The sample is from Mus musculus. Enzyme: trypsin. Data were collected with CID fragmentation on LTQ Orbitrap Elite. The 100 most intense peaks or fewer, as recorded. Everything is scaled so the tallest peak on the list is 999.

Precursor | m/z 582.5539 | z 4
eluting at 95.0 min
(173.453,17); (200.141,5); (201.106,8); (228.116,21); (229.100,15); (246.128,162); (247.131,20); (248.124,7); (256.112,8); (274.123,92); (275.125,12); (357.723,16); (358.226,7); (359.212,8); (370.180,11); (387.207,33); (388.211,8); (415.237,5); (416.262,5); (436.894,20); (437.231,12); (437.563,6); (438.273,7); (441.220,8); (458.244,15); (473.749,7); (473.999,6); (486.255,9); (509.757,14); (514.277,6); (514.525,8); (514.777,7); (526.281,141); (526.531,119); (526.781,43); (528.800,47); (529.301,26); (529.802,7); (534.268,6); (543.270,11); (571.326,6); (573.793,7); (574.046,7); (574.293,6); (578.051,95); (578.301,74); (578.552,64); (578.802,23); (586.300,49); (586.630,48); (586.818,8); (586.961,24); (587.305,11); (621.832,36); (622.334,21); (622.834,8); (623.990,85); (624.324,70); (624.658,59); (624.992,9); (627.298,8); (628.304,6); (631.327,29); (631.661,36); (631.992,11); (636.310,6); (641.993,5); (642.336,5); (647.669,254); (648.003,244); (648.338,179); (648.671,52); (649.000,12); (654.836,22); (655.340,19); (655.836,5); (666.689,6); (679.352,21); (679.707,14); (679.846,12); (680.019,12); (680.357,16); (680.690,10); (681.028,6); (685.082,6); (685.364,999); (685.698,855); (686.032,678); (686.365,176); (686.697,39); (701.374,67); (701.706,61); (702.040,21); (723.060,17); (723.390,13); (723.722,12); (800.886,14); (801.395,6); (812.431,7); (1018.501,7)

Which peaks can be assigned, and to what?
a2 (246.128); a2 13C (247.131); b2-H2O (256.112); b2 (274.123); b2 13C (275.125); y7(2+) (357.723); y7(2+) 13C (358.226); a3 (359.212); b3 (387.207); b3 13C (388.211); y8(2+) (415.237); y4 (416.262); b4 (458.244); y19(4+) (514.277); y19(4+) 13C (514.525); y19(4+) 13C2 (514.777); y10(2+) (528.800); y10(2+) 13C (529.301); y10(2+) 13C2 (529.802); b9(2+) (543.270); b5 (571.326); p-H2O(4+) (578.051); p-NH3(4+) (578.301); p-NH3(4+) 13C (578.552); p-NH3(4+) 13C2 (578.802); y16(3+) (586.300); y16(3+) 13C (586.630); y16(3+) 13C2 (586.961); y12(2+) (621.832); y12(2+) 13C (622.334); y12(2+) 13C2 (622.834); y17(3+) (623.990); y17(3+) 13C (624.324); y17(3+) 13C2 (624.658); y17(3+) 13C3 (624.992); b11-H2O(2+) (627.298); b11(2+) (636.310); y18(3+) (647.669); y18(3+) 13C (648.003); y18(3+) 13C2 (648.338); y18(3+) 13C3 (648.671); y13(2+) (679.352); y19(3+) (685.364); y19(3+) 13C (685.698); y19(3+) 13C2 (686.032); y19(3+) 13C3 (686.365); y20(3+) (723.060); y20(3+) 13C (723.390); y20(3+) 13C2 (723.722); y15(2+) (800.886); y15(2+) 13C (801.395); y8-NH3 (812.431)

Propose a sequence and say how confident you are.
- C(cam)IIALRDQDADNLDRAAGAIR [0.99]